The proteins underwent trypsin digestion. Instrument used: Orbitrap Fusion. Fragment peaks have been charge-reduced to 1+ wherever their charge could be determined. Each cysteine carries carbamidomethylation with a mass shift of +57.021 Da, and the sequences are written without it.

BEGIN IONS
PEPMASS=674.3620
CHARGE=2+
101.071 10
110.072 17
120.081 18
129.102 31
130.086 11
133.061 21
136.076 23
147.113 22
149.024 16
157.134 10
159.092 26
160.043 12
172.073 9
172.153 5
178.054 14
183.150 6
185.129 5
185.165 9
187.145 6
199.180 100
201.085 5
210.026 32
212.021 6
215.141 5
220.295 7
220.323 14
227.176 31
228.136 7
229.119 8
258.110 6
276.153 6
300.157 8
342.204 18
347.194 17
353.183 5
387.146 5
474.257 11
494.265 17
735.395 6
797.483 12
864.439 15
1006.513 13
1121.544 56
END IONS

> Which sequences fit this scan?
ILDAAEQLFAEK 0.99

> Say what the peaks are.
imm Q 101.071, imm F 120.081, y(1)-H2O 129.102, y(1)-NH3 130.086, y(1) 147.113, a(2) 199.180, int(AE) 201.085, b(2) 227.176, int(LD) 229.119, int(EQ) 258.110, y(2) 276.153, int(LDA) 300.157, b(3) 342.204, y(3) 347.194, y(4) 494.265, y(6) 735.395, y(7) 864.439, y(9) 1006.513, y(10) 1121.544